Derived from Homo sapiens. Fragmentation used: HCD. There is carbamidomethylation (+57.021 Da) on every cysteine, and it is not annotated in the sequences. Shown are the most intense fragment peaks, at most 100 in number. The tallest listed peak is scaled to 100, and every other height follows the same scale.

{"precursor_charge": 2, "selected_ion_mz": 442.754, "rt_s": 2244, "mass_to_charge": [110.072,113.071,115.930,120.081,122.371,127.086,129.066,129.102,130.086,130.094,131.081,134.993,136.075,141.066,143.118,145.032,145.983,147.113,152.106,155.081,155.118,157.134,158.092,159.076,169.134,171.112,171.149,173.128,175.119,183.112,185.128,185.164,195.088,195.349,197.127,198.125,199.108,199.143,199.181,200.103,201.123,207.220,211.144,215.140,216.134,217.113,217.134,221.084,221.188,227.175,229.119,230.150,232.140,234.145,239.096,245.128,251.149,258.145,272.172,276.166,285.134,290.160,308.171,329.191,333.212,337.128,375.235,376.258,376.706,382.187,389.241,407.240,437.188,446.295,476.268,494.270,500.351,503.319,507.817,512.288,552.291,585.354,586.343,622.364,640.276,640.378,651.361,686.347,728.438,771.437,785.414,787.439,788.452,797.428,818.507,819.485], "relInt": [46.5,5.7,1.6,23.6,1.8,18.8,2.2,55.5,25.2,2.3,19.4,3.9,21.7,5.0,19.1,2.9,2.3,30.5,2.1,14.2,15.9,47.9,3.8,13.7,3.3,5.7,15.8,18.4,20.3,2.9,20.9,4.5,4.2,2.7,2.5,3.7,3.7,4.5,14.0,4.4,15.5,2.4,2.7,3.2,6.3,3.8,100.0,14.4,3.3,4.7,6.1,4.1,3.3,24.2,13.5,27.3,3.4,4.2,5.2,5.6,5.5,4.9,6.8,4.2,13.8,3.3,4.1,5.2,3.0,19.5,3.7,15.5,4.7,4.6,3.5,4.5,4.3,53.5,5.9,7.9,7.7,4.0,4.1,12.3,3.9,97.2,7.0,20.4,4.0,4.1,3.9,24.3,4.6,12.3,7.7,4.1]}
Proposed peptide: PFHGIVSK [0.99]
Modifications: none | Chemical formula: C42H65N11O10 | Bond coverage: 7 of 7 | Protein: Vacuolar protein sorting-associated protein 53 homolog (VPS53, Q5VIR6) | Residues: 416-423
Peak labels:
147.11: y1
234.15: y2
333.21: y3
446.30: y4
503.32: y5
640.38: y6
787.44: y7
245.13: b2
382.19: b3
552.29: b5
651.36: b6
129.10: y1-H2O
130.09: y1-NH3
216.13: y2-H2O
215.14: y4-NH3++
622.36: y6-H2O
217.13: a2
143.12: internal GI-CO
171.11: internal GI
195.09: internal HG
285.13: internal FH
308.17: internal HGI
407.24: internal HGIV
110.07: immonium H
120.08: immonium F